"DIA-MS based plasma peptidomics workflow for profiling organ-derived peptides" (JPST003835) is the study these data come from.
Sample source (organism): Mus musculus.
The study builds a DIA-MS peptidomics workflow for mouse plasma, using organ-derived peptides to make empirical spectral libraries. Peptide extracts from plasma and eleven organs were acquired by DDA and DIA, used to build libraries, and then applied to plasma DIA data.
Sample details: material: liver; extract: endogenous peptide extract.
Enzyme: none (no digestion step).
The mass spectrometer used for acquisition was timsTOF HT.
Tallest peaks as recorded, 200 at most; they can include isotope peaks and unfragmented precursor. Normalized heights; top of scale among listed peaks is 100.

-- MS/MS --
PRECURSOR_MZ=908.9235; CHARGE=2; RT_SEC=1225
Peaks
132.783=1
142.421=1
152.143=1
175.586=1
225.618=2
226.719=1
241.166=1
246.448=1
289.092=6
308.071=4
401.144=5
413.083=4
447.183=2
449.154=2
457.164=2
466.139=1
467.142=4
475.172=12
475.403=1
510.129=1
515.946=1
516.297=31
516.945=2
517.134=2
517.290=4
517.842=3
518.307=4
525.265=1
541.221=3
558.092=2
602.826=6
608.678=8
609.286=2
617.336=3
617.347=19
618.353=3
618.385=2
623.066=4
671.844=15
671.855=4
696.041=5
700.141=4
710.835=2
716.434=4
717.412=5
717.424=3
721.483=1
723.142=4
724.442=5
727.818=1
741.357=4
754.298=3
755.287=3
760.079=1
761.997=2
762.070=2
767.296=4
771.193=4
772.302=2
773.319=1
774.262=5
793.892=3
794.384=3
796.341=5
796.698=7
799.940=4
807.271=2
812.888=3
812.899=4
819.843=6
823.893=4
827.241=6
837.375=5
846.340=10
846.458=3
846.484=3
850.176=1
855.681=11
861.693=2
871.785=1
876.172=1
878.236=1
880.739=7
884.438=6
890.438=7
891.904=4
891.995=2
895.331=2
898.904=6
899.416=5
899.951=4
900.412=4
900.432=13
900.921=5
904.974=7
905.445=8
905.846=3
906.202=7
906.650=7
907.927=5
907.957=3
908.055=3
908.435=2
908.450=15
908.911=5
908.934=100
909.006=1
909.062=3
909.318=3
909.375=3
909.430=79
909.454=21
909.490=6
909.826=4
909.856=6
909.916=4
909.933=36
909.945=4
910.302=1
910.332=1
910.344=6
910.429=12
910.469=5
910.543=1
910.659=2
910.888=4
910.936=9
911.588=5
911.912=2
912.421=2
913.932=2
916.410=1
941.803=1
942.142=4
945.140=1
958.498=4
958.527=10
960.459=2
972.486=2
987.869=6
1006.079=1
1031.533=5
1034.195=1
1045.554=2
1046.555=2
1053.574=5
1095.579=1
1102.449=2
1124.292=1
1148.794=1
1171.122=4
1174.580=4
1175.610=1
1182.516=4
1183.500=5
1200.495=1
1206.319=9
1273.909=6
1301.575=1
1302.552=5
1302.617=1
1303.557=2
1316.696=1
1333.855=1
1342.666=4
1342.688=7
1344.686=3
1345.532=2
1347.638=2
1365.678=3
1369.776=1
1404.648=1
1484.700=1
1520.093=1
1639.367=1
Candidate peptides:
1) SSGNEPAESNQVTPMLR 90%
Formula: C73H121N23O29S
Calculated mass: 1815.8421 Da
Matched intensity: 27%
Bond coverage: 6 of 16
From protein: Protein arginine methyltransferase NDUFAF7, mitochondrial (Ndufaf7, Q9CWG8)
Residues: 24-40
Organism: Mus musculus
Annotated peaks: 516.30: y4 | 617.35: y5 | 958.53: y8 | 1045.55: y9 | 1174.58: y10 | 1342.69: y12 | 671.84: y12(2+) | 475.17: b5 | 772.30: b8 | 1200.50: b12 | 1301.58: b13 | 812.89: y15-18(2+) | 457.16: b5-18 | 754.30: b8-18 | 755.29: b8-17 | 1182.52: b12-18 | 1183.50: b12-17 | 447.18: a5 | 900.43: precursor-17(2+) | 908.93: precursor(2+) | 618.35: y5 isotope | 1046.56: y9 isotope